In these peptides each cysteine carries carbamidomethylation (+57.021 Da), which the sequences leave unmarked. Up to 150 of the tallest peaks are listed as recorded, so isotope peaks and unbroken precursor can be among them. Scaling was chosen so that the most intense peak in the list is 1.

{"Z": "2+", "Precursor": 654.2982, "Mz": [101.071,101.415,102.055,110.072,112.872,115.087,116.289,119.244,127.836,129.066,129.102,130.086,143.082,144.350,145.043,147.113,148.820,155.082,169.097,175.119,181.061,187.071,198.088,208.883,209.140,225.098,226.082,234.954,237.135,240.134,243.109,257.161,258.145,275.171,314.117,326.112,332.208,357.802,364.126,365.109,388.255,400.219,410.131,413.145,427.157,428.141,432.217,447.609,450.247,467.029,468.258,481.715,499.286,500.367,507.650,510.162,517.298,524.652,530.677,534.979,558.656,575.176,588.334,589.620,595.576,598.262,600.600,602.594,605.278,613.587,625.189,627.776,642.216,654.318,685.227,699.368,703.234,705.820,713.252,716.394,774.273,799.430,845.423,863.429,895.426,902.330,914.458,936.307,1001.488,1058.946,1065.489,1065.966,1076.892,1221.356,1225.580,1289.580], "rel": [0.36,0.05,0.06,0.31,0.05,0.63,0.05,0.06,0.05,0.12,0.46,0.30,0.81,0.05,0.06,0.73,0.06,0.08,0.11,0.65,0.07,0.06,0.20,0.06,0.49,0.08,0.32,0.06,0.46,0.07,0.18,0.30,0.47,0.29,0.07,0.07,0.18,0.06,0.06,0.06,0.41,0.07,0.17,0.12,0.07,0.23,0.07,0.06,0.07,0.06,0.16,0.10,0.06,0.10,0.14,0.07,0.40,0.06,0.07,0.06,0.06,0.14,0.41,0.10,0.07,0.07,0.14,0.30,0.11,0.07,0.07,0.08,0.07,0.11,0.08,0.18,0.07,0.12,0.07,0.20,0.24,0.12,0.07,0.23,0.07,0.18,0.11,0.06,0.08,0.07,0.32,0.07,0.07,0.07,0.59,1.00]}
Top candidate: QNSDM(ox)QAELQK (confidence 99%)
Modified residues: oxidation on M5 | Bonds covered: 8 of 10 | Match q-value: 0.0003 | Protein match: Calcium-binding and coiled-coil domain-containing protein 2 (CALCOCO2, Q13137) | Protein's organism: Homo sapiens | Residues the ladder does not order: Q1-N2, S3-D4
Assignments: 147.113 y1, 258.145 y2-NH3, 129.102 y1-H2O, 388.255 y3, 588.334 y5, 517.298 y4, 101.071 a1, 1065.489 y9, 226.082 b2-NH3, 130.086 y1-NH3, 257.161 y2-H2O, 275.171 y2, 774.273 b7-NH3, 863.429 y7, 428.141 b4-NH3, 716.394 y6, 243.109 b2, 902.330 b8-H2O, 699.368 y6-NH3, 575.176 b5-NH3, 799.430 y7-CH4SO, 914.458 y8-CH4SO, 1001.488 y9-CH4SO, 225.098 b2-H2O, 845.423 y7-H2O, 432.217 y7++, 703.234 b6-NH3, 427.157 b4-H2O, 400.219 y7-CH4SO++, 499.286 y4-H2O, 102.055 immonium E

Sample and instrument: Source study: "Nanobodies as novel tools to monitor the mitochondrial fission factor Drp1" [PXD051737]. The sample originates from Homo sapiens. Sample conditions: strain: HEK293; material: cell lysate pull-down (bound fraction); extract: nanotrap immunoprecipitation. Cleavage enzyme: trypsin. Acquired on Q Exactive HF. Processing: isotope clusters collapsed and converted to charge 1; other peaks left as measured.